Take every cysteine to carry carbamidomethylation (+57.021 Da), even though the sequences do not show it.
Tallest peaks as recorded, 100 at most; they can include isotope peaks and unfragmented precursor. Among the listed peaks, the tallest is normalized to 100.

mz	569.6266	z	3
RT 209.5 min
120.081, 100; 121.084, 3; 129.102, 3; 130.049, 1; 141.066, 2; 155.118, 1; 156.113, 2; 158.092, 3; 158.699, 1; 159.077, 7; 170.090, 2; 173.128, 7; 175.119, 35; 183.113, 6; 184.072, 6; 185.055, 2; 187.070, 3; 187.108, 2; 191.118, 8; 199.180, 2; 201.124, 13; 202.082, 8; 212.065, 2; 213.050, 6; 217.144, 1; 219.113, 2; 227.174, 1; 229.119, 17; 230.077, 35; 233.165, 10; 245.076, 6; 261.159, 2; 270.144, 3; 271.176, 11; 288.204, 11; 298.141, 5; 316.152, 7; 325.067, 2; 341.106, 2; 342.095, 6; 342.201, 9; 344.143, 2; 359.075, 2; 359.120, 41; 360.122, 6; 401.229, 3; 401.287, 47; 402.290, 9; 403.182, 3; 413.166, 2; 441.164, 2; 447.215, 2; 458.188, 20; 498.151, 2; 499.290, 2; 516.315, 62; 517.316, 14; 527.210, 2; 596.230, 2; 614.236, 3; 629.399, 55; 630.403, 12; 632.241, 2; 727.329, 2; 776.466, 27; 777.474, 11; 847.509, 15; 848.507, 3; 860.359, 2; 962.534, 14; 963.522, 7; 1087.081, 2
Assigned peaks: imm F (120.081); y4 (516.315); y5 (629.399); y3 (401.287); b3 (359.120); y1 (175.119); b2 (230.077); y6 (776.466); b4 (458.188); int. EV (229.119); y7 (847.509); y8 (962.534); y4 13C (517.316); int. SL (201.124); y5 13C (630.403); y2-NH3 (271.176); y2 (288.204); y6 13C (777.474); int. FL-CO (233.165); y3 13C (402.290); int. LDL (342.201); int. AF-CO (191.118); a2 (202.082); int. EVS (316.152); int. SL-CO (173.128); int. DA-CO (159.077); b2-NH3 (213.050); int. DE (245.076); b3 13C (360.122); b3-NH3 (342.095); int. SL-H2O (183.113); int. EVS-H2O (298.141); int. DA (187.070); y1-NH3 (158.092); y7 13C (848.507); int. EVSS (403.182); b6-H2O (614.236); imm F 13C (121.084); y4-NH3 (499.290); int. LI-CO (199.180); int. VS (187.108); b2-H2O (212.065); int. FL (261.159); int. DEV (344.143); b4-NH3 (441.164); int. AF (219.113); b3-H2O (341.106); b7-H2O (727.329); b8 (860.359); b5-H2O (527.210); int. LI (227.174)
Candidates:
1. NDEVSSLDAFLDLIR	99%
Formula: C74H119N19O27 | Precursor error: +3.3 ppm | Backbone bonds with an ion: 11 of 14 | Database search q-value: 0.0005 | Neutral mass: 1705.858 Da | Residues whose order the peaks leave open: N1-D2, S5-L7

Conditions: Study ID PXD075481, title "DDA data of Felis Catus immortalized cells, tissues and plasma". Taxonomy: Felis catus. Recorded for this sample: material: brain tissue; health: healthy. The digestion used trypsin. MS instrument: Q Exactive HF | fragmentation: HCD.